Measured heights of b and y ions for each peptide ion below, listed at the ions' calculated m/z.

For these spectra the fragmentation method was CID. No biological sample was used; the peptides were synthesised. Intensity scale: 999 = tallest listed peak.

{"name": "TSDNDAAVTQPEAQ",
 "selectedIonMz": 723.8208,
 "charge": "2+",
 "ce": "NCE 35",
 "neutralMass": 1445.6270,
 "Mz": [218.114, 444.209, 572.267, 604.221, 673.315, 675.258, 875.374, 1003.433, 1229.528, 1300.565],
 "rel_int": [20, 699, 999, 10, 10, 30, 799, 709, 30, 40],
 "ion": ["y2", "y4", "y5", "b6", "y6", "b7", "b9", "b10", "b12", "b13"]}

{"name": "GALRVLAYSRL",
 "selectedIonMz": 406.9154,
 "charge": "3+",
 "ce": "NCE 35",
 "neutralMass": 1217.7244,
 "Mz": [129.066, 132.102, 199.629, 242.150, 249.163, 269.653, 288.203, 305.171, 341.224, 361.713, 375.235, 398.251, 422.756, 466.272, 489.298, 497.319, 538.298, 544.322, 545.840, 609.336, 610.404, 681.441, 722.420],
 "rel_int": [40, 30, 10, 50, 30, 450, 40, 999, 799, 90, 370, 260, 150, 30, 160, 130, 899, 120, 749, 789, 480, 220, 20],
 "ion": ["b2", "y1", "b4(2+)", "b3", "b5(2+)", "y4(2+)", "y2", "y5(2+)", "b7(2+)", "y6(2+)", "y3", "b4", "b8(2+)", "b9(2+)", "y8(2+)", "b5", "y4", "b10(2+)", "y9(2+)", "y5", "b6", "b7", "y6"]}

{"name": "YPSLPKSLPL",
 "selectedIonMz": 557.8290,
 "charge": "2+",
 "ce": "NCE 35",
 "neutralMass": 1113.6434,
 "Mz": [229.155, 261.123, 327.713, 342.239, 348.155, 427.771, 429.271, 443.755, 461.239, 476.297, 492.282, 654.419, 686.387, 767.503, 773.419, 854.535, 886.503, 951.587, 983.556],
 "rel_int": [609, 220, 190, 30, 70, 320, 20, 270, 220, 849, 290, 999, 30, 90, 20, 500, 819, 40, 20],
 "ion": ["y2", "b2", "y6(2+)", "y3", "b3", "y8(2+)", "y4", "b8(2+)", "b4", "y9(2+)", "b9(2+)", "y6", "b6", "y7", "b7", "y8", "b8", "y9", "b9"]}

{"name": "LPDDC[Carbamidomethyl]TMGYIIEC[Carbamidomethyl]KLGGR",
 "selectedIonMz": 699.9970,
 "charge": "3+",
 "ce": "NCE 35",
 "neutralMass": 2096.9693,
 "Mz": [289.162, 345.689, 402.246, 441.198, 466.753, 523.295, 530.341, 604.826, 633.337, 690.372, 749.381, 819.414, 829.397, 886.910, 890.338, 932.498, 933.925, 944.424, 992.950, 1045.582, 1053.402, 1166.486],
 "rel_int": [74, 74, 148, 74, 111, 74, 111, 37, 148, 185, 185, 259, 407, 370, 74, 222, 111, 999, 407, 37, 148, 111],
 "ion": ["y3", "y6(2+)", "y4", "b4", "y8(2+)", "y9(2+)", "y5", "y10(2+)", "y11(2+)", "y6", "y13(2+)", "y7", "y14(2+)", "y15(2+)", "b8", "y8", "b16(2+)", "y16(2+)", "y17(2+)", "y9", "b9", "b10"]}

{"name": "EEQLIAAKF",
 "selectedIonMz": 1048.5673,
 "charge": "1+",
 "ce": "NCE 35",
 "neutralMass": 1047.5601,
 "Mz": [365.218, 387.151, 436.255, 500.235, 549.340, 613.319, 662.424, 684.356, 755.393, 790.482, 883.488, 919.525],
 "rel_int": [40, 190, 330, 280, 140, 330, 50, 549, 999, 160, 100, 80],
 "ion": ["y3", "b3", "y4", "b4", "y5", "b5", "y6", "b6", "b7", "y7", "b8", "y8"]}

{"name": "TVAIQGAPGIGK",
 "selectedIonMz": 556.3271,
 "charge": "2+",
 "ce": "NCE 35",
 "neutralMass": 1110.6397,
 "Mz": [201.123, 204.134, 271.668, 272.160, 300.179, 317.218, 364.208, 374.240, 385.245, 420.751, 456.269, 471.293, 505.803, 513.303, 542.330, 570.325, 599.351, 641.362, 727.410, 738.414, 795.436, 840.494, 908.520, 911.531, 965.541],
 "rel_int": [210, 161, 32, 306, 32, 16, 129, 48, 338, 81, 451, 806, 64, 419, 564, 97, 999, 322, 870, 48, 64, 274, 338, 758, 64],
 "ion": ["b2", "y2", "y6(2+)", "b3", "y7(2+)", "y3", "y8(2+)", "y4", "b4", "y9(2+)", "y10(2+)", "y5", "y11(2+)", "b5", "y6", "b6", "y7", "b7", "y8", "b8", "b9", "y9", "b10", "y10", "b11"]}

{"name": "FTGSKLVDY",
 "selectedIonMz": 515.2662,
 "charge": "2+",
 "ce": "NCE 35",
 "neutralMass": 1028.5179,
 "Mz": [182.081, 249.123, 261.140, 297.108, 393.177, 396.177, 424.729, 441.732, 509.261, 634.356, 637.356, 724.388, 733.424, 781.409, 848.451, 882.457],
 "rel_int": [150, 340, 20, 340, 20, 20, 110, 20, 10, 40, 40, 40, 430, 999, 310, 80],
 "ion": ["y1", "b2", "b5(2+)", "y2", "b4", "y3", "b8(2+)", "y8(2+)", "y4", "b6", "y5", "y6", "b7", "y7", "b8", "y8"]}

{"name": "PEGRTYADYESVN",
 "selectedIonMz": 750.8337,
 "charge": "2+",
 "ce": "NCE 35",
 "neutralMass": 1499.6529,
 "Mz": [227.103, 232.129, 284.124, 319.161, 388.190, 440.225, 445.704, 448.204, 527.235, 541.273, 591.757, 609.275, 611.267, 635.273, 637.786, 684.807, 702.307, 704.336, 726.294, 775.373, 797.331, 890.400, 960.395, 1053.464, 1061.442, 1182.506, 1269.538, 1274.565, 1368.607],
 "rel_int": [51, 34, 34, 34, 34, 85, 85, 68, 152, 85, 694, 85, 271, 643, 119, 999, 169, 203, 203, 271, 17, 626, 102, 254, 51, 356, 119, 51, 85],
 "ion": ["b2", "y2", "b3", "y3", "b7(2+)", "b4", "b8(2+)", "y4", "b9(2+)", "b5", "b10(2+)", "y10(2+)", "y5", "b11(2+)", "y11(2+)", "b12(2+)", "y12(2+)", "b6", "y6", "b7", "y7", "b8", "y8", "b9", "y9", "b10", "b11", "y11", "b12"]}

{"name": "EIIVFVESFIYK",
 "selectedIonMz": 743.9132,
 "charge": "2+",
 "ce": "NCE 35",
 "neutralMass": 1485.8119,
 "Mz": [243.134, 310.176, 356.218, 423.260, 455.286, 566.308, 570.329, 602.355, 622.850, 657.361, 701.423, 786.403, 830.466, 885.472, 917.498, 1032.540, 1064.566, 1131.609, 1177.650, 1244.693, 1340.714],
 "rel_int": [70, 130, 140, 80, 140, 40, 250, 120, 90, 260, 160, 470, 130, 460, 160, 999, 50, 350, 140, 170, 50],
 "ion": ["b2", "y2", "b3", "y3", "b4", "y9(2+)", "y4", "b5", "y10(2+)", "y5", "b6", "y6", "b7", "y7", "b8", "y8", "b9", "y9", "b10", "y10", "b11"]}

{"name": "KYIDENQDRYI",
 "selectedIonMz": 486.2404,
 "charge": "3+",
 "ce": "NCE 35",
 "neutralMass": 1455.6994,
 "Mz": [226.137, 292.166, 295.165, 325.163, 347.680, 382.185, 404.701, 405.250, 446.214, 451.266, 469.222, 503.727, 520.277, 526.736, 566.293, 581.778, 583.278, 649.319, 663.310, 664.810, 694.352, 763.362],
 "rel_int": [20, 30, 50, 20, 130, 90, 50, 260, 340, 200, 220, 60, 110, 100, 619, 100, 50, 130, 999, 270, 130, 90],
 "ion": ["y3(2+)", "b2", "y2", "b5(2+)", "y5(2+)", "b6(2+)", "y6(2+)", "b3", "b7(2+)", "y3", "y7(2+)", "b8(2+)", "b4", "y8(2+)", "y4", "b9(2+)", "y9(2+)", "b5", "b10(2+)", "y10(2+)", "y5", "b6"]}

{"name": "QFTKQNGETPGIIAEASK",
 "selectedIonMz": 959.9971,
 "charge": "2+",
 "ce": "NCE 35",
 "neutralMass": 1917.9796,
 "Mz": [305.182, 377.182, 434.225, 493.779, 505.277, 586.812, 594.786, 618.346, 633.336, 643.833, 707.862, 731.430, 743.388, 747.378, 771.910, 788.451, 804.400, 807.910, 822.434, 843.428, 885.504, 886.944, 895.968, 933.442, 986.552, 1034.490, 1115.594, 1172.616, 1286.659, 1301.648, 1414.717, 1485.770, 1614.812, 1643.860, 1685.849],
 "rel_int": [44, 22, 67, 22, 244, 44, 44, 266, 22, 155, 44, 89, 44, 44, 155, 67, 44, 22, 133, 67, 999, 400, 133, 222, 488, 133, 67, 200, 311, 89, 311, 44, 44, 22, 22],
 "ion": ["y3", "b3", "y4", "y10(2+)", "b4", "y12(2+)", "b11(2+)", "y6", "b5", "y13(2+)", "y14(2+)", "y7", "b14(2+)", "b6", "y15(2+)", "y8", "b7", "b15(2+)", "y16(2+)", "b16(2+)", "y9", "b17(2+)", "y17(2+)", "b8", "y10", "b9", "y11", "y12", "y13", "b12", "y14", "b14", "b15", "y16", "b16"]}

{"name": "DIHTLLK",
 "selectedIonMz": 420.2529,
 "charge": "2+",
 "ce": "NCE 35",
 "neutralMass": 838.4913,
 "Mz": [147.113, 229.118, 234.116, 260.197, 290.658, 306.197, 347.200, 362.739, 366.177, 373.281, 467.225, 474.329, 580.309, 611.388, 693.393],
 "rel_int": [150, 120, 20, 90, 10, 999, 30, 490, 220, 90, 80, 410, 160, 919, 240],
 "ion": ["y1", "b2", "b4(2+)", "y2", "b5(2+)", "y5(2+)", "b6(2+)", "y6(2+)", "b3", "y3", "b4", "y4", "b5", "y5", "b6"]}

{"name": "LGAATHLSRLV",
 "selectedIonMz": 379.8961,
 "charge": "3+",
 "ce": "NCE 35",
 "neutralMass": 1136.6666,
 "Mz": [171.113, 242.150, 276.150, 362.727, 413.251, 448.769, 454.259, 474.303, 484.288, 512.799, 551.294, 587.388],
 "rel_int": [70, 10, 20, 50, 50, 110, 30, 40, 509, 999, 10, 40],
 "ion": ["b2", "b3", "b6(2+)", "y6(2+)", "y7(2+)", "y8(2+)", "b9(2+)", "y4", "y9(2+)", "y10(2+)", "b6", "y5"]}